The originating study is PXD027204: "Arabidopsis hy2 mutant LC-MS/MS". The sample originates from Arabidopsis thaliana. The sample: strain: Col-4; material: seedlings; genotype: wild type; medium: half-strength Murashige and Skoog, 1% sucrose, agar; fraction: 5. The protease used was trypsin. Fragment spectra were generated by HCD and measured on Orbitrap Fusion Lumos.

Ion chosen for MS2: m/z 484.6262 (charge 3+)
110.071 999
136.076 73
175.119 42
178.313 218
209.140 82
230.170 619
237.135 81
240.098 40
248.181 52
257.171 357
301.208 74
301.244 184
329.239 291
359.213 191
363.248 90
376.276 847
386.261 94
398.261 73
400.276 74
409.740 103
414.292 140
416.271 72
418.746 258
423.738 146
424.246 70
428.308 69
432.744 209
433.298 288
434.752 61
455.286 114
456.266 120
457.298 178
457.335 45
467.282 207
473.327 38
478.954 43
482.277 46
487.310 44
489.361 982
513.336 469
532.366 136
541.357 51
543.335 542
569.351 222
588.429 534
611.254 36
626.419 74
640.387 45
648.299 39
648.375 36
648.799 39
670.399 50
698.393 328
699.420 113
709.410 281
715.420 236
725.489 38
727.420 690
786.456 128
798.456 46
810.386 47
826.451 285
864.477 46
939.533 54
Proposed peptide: [TMT6plex]-EPLEQIHK[TMT6plex] (confidence 99%)
PTMs: a TMT 6/10/11-plex tag on the N-terminus and a TMT 6/10/11-plex tag on K8
Elemental formula: C60[13C]8H112N14[15N]2O18
Calculated monoisotopic mass: 1450.8550 Da
Precursor error: +1.2 ppm
Explained intensity: 39%
Termini: one end was not made by the enzyme
Residues the ladder does not order: none
Annotated peaks: y1 (376.276), y2 (513.336), y2++ (257.171), y3 (626.419), b1 (359.213), b2 (456.266), b3 (569.351), b4 (698.393), b5 (826.451), b6 (939.533), a3 (541.357), a4 (670.399), a5 (798.456), parent-NH3+++ (478.954), imm. H (110.071), tag ion (230.170)